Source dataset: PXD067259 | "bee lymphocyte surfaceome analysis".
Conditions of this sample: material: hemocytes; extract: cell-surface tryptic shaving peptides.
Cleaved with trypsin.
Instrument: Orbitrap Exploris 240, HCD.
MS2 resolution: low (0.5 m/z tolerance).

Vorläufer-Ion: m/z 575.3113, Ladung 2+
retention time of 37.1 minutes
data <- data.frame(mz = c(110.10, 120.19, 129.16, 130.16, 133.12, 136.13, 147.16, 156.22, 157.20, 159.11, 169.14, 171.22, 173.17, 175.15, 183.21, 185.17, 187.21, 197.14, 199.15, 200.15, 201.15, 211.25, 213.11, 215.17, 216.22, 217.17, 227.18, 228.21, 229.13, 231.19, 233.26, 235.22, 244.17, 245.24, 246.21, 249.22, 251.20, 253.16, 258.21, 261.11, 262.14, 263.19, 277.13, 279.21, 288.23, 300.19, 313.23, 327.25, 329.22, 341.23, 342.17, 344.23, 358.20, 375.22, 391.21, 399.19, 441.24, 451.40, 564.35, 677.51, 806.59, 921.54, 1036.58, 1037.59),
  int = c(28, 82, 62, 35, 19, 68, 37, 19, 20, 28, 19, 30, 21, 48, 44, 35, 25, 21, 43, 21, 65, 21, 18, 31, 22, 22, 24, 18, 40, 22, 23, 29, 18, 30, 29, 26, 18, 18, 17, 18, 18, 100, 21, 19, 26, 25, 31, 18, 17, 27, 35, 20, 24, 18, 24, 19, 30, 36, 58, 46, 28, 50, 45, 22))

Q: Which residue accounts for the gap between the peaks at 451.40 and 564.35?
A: Peak-to-peak difference 112.95; matches leucine or isoleucine (L/I), residue mass 113.08.

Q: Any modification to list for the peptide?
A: No, none.

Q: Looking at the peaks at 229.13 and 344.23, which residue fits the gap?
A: That is a gap of 115.10, so it matches aspartate (D) (residue mass 115.03).

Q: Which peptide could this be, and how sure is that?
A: LDDELLYLR
Posterior probability: 99%

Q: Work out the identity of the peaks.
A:
136.13 → imm(Y)
157.20 → y1-H2O
175.15 → y1
201.15 → a2
229.13 → b2
288.23 → y2
344.23 → b3
451.40 → y3
564.35 → y4
677.51 → y5
806.59 → y6
921.54 → y7
1036.58 → y8
1037.59 → y8+i

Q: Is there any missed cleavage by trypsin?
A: None were missed.

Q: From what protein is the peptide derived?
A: Large ribosomal subunit protein bL19m (552593, A0A7M7R909), residues 172 to 180.

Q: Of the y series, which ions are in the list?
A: y1, y2, y3, y4, y5, y6, y7 and y8.

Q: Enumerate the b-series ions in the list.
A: b2 and b3.